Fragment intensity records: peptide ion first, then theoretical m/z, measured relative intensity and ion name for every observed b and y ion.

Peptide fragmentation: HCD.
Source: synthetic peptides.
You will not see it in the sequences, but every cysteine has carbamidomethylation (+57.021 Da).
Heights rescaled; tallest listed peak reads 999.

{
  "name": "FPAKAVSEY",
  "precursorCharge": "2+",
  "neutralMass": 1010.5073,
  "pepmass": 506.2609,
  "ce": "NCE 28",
  "data": [[182.081, 508, "y1"], [245.128, 95, "b2"], [311.124, 26, "y2"], [316.166, 22, "b3"], [351.203, 13, "b7++"], [398.156, 54, "y3"], [415.724, 99, "b8++"], [432.727, 999, "y8++"], [444.261, 25, "b4"], [515.298, 53, "b5"], [568.261, 8, "y5"], [614.366, 134, "b6"], [696.356, 65, "y6"], [701.398, 107, "b7"], [767.393, 335, "y7"], [830.441, 356, "b8"], [864.446, 303, "y8"]]
}

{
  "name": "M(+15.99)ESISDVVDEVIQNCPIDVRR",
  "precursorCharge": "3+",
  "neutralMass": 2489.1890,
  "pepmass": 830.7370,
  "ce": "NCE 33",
  "data": [[175.119, 251, "y1"], [277.085, 450, "b2"], [364.117, 172, "b3"], [430.288, 322, "y3"], [685.372, 150, "y11++"], [749.893, 484, "y12++"], [807.407, 196, "y13++"], [856.941, 247, "y14++"], [906.475, 539, "y15++"], [963.989, 210, "y16++"], [1007.505, 999, "y17++"], [1064.047, 409, "y18++"], [1107.563, 497, "y19++"]]
}

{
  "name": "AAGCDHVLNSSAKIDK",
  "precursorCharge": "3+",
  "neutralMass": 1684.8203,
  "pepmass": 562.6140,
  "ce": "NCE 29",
  "data": [[143.081, 218, "b2"], [147.113, 183, "y1"], [262.140, 59, "y2"], [306.613, 22, "b6++"], [375.224, 53, "y3"], [469.711, 30, "b9++"], [503.319, 37, "y4"], [513.227, 35, "b10++"], [537.811, 23, "y10++"], [574.356, 52, "y5"], [606.341, 111, "y11++"], [612.219, 22, "b6"], [656.309, 31, "b13++"], [661.388, 60, "y6"], [663.854, 71, "y12++"], [711.288, 51, "b7"], [712.851, 82, "b14++"], [743.870, 433, "y13++"], [748.420, 68, "y7"], [770.365, 111, "b15++"], [772.380, 999, "y14++"], [807.899, 327, "y15++"], [824.372, 43, "b8"], [862.463, 87, "y8"], [938.415, 29, "b9"], [975.547, 80, "y9"], [1074.615, 36, "y10"], [1112.479, 33, "b11"]]
}